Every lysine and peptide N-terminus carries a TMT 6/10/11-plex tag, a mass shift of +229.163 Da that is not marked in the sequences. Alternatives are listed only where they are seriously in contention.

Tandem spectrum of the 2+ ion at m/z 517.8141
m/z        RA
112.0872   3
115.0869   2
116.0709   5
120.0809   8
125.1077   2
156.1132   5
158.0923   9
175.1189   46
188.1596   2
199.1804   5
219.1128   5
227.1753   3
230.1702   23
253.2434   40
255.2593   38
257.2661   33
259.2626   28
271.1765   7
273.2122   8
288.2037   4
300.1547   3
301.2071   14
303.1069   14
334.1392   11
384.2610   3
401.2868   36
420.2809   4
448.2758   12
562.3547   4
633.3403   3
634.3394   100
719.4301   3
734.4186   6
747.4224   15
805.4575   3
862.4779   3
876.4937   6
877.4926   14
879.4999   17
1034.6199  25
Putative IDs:
1. AFADLLR [0.98]
PTMs: only the fixed ones
Chemical formula: C45[13C]4H80N11[15N]O12
Monoisotopic mass: 1033.6123 Da
Explained intensity: 61%
Bonds covered: 5 of 6
Annotation:
- Imm-R-17, 112.0872
- Imm-F, 120.0809
- y1-17, 158.0923
- y1, 175.1189
- int(LL-28), 199.1804
- int(FA), 219.1128
- int(LL), 227.1753
- whole tag, 230.1702
- y2-17, 271.1765
- a1, 273.2122
- y2, 288.2037
- int(ADL), 300.1547
- b1, 301.2071
- int(FAD), 334.1392
- y3-17, 384.2610
- y3, 401.2868
- a2, 420.2809
- b2, 448.2758
- b4, 634.3394
- a5, 719.4301
- y6, 734.4186
- b5, 747.4224
- p, 1034.6199

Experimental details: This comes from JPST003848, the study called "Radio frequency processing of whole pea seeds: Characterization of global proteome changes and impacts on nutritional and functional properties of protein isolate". Species: Lathyrus oleraceus subsp. oleraceus. Yellow pea seeds were treated with radio frequency processing and the protein isolate was analysed by TMT-labelled global proteomics. Runs are fractions of two TMT plexes; the mixed conditions are labelled within each run. Experimental condition: material: seed protein isolate. Digested with trypsin. The instrument was Q Exactive.